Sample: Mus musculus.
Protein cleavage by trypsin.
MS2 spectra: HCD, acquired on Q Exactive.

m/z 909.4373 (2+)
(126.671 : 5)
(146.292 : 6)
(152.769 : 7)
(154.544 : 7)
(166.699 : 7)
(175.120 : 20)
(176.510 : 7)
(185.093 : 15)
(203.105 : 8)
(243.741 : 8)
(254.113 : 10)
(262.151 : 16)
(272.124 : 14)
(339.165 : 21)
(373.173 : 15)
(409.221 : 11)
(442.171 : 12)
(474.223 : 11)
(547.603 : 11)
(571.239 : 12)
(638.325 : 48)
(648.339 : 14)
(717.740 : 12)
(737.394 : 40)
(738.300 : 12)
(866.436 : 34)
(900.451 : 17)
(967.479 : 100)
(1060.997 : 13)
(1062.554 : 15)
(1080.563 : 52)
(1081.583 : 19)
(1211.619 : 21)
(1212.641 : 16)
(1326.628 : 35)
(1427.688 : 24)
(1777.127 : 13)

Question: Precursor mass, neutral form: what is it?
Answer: First m/z − 1.00728, then × 2: 1816.860 Da.

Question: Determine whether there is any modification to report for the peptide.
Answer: No modifications to list.

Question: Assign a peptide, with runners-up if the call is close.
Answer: STTTTDMITEVGTAFSR (firm)

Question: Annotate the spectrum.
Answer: y9 at 967.48; y10 at 1080.56; y6 at 638.33; y7 at 737.39; y12 at 1326.63; y8 at 866.44; y13 at 1427.69; y11 at 1211.62; y1 at 175.12; y2 at 262.15; b4-H2O at 373.17; y10-H2O at 1062.55; b3-H2O at 272.12; b7 at 738.30; y3 at 409.22; b5-H2O at 474.22